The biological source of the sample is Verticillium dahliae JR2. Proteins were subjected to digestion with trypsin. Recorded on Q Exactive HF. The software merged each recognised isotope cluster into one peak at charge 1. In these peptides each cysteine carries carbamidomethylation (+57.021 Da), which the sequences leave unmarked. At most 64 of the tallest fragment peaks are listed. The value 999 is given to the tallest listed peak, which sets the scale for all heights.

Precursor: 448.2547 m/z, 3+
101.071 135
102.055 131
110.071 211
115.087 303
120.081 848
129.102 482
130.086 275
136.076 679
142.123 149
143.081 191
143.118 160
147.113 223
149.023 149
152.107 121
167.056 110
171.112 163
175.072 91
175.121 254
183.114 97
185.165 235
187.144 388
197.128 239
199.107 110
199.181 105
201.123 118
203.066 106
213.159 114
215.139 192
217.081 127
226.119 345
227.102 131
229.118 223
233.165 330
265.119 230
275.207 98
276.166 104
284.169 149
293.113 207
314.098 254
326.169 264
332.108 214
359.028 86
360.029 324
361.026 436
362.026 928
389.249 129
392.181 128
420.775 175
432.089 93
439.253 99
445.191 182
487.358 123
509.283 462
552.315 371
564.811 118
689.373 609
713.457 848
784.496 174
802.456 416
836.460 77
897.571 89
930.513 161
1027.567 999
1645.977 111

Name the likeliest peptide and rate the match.
1. LTTPQLHYLTR 99%

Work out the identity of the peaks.
101.071 [imm(Q)]; 110.071 [imm(H)]; 136.076 [imm(Y)]; 175.121 [y1]; 187.144 [a2]; 197.128 [b2-H2O]; 215.139 [b2]; 276.166 [y2]; 389.249 [y3]; 552.315 [y4]; 564.811 [y9^2]; 689.373 [y5]; 802.456 [y6]; 930.513 [y7]; 1027.567 [y8]

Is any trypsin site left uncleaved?
None present.

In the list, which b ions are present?
b2.

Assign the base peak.
m/z 1027.567 is y8: the last 8 residues (PQLHYLTR), charge 1+.